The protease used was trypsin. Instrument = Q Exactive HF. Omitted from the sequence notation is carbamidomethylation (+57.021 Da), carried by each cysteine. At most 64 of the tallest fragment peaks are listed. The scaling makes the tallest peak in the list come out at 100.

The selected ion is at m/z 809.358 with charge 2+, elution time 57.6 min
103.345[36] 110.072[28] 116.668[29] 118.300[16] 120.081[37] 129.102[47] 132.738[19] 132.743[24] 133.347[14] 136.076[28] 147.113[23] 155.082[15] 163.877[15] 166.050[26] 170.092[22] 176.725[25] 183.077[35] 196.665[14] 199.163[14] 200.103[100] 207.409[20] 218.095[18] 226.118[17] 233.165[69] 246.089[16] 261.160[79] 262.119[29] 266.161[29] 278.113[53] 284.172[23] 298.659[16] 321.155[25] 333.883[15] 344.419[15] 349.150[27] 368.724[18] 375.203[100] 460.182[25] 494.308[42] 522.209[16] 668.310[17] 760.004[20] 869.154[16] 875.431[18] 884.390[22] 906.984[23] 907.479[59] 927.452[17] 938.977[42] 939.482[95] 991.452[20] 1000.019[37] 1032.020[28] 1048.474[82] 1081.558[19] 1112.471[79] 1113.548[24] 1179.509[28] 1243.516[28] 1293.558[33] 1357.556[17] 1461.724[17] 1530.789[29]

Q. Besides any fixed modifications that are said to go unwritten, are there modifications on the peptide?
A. Yes, namely oxidation on M10 and oxidation on M11.

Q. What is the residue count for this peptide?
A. Its length is 14 residues.

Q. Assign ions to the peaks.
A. y1 +K at 147.113 | y5 at 668.310 | y7 +SE at 884.390 | y10 +GGN at 1112.471 | y11 +M at 1243.516 | b2 +IF at 261.160 | b3 +N at 375.203 | b12 at 1357.556 | y1-H2O at 129.102 | y9-CH4SO at 991.452 | y10-CH4SO at 1048.474 | y11-CH4SO at 1179.509 | y12-CH4SO at 1293.558 | a2 at 233.165 | int(MGG) at 246.089 | immonium F at 120.081

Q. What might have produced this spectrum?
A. IFNMGGNSEM(+15.99)M(+15.99)LNK (confidence 0.99)

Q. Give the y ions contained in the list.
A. y1, y5, y7, y10 and y11.

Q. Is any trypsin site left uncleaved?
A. No missed sites.

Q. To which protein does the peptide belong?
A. Uncharacterized protein (AWC38_SpisGene4292, A0A2B4SPA7), residues 492 to 505 (shared; other genes: 1).